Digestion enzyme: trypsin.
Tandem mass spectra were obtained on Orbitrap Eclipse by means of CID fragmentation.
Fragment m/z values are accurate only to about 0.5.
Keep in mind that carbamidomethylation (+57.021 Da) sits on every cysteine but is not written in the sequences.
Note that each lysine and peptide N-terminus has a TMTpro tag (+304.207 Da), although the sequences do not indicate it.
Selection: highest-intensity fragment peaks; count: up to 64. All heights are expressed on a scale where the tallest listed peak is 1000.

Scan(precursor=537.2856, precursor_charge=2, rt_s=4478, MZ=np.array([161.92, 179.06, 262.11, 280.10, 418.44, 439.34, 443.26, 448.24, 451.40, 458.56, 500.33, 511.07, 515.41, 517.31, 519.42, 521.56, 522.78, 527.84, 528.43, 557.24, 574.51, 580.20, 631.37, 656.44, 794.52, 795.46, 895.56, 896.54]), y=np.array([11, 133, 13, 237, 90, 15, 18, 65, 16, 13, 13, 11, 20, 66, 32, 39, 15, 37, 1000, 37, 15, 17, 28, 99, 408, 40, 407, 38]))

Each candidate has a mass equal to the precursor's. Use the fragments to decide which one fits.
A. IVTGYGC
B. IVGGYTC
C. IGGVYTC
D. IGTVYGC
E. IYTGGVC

Option B: IVGGYTC. Matched b and y ions by option: 6 for A, 12 for B, 8 for C, 4 for D and 4 for E.

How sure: high, 99%
What each peak is: 179.06 is y1, 280.10 is y2, 418.44 is b1, 443.26 is y3, 517.31 is b2, 528.43 is prec-H2O 2+, 557.24 is y5, 631.37 is b4, 656.44 is y6, 794.52 is b5, 795.46 is b5 isotope, 895.56 is b6, 896.54 is b6 isotope